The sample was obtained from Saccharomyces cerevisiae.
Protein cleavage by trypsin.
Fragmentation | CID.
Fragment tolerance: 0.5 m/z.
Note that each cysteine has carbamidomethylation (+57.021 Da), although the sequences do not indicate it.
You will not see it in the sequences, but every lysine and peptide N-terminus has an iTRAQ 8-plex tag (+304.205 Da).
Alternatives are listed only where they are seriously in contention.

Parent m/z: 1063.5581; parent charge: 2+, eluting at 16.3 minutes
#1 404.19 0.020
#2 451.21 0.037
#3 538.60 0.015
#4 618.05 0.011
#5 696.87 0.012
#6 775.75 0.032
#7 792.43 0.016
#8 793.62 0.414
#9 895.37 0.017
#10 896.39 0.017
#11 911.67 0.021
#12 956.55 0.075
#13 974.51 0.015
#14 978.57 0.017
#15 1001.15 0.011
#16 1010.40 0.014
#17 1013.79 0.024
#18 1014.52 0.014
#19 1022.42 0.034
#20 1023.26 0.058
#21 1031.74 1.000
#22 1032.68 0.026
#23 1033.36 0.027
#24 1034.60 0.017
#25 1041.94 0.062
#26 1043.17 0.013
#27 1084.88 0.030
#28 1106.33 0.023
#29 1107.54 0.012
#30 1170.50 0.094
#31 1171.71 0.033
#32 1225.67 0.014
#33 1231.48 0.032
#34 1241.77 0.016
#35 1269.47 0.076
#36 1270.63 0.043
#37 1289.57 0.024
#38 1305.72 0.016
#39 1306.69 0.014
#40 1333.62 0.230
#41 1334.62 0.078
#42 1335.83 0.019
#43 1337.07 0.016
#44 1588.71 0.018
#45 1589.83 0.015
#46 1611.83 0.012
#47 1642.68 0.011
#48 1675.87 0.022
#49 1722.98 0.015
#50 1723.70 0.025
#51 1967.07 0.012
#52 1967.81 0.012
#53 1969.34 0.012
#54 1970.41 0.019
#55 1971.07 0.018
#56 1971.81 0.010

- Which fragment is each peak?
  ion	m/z
y1	451.21
y5	793.62
y6	956.55
y8	1231.48
b7	1170.50
b8	1333.62
b12	1675.87
b8 13C	1334.62

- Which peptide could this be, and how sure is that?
  VTNM(ox)EFQYPGTSK (99%)

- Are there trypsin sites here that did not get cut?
  None.

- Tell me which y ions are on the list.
  y1, y5, y6 and y8.

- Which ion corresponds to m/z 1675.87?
  m/z 1675.87 is b12: the first 12 residues (VTNMEFQYPGTS), charge 1+.